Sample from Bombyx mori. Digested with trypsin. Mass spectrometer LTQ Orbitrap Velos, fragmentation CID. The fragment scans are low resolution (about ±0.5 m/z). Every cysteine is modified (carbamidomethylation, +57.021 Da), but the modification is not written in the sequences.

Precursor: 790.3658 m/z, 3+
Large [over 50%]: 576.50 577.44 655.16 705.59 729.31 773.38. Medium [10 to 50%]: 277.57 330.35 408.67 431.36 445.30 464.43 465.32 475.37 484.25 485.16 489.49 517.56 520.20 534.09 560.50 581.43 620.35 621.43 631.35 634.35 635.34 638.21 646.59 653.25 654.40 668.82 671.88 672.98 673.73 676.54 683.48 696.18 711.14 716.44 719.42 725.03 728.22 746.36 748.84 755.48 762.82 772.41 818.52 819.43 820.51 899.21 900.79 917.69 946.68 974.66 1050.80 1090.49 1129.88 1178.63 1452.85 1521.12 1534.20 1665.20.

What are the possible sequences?
VSIFEPDEGAYDEVIQLCER
Certainty: 0.90

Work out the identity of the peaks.
y_3 at 464.43, y_5 at 705.59, y_6 at 818.52, y_9++ at 581.43, b_5 at 576.50, b_6 at 673.73, b_9 at 974.66, y_4-NH3 at 560.50, a_9 at 946.68, y_7 or b_8 at 917.69, y_12 or b_13 at 1452.85, y_6 13C at 819.43

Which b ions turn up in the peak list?
b5, b6 and b9.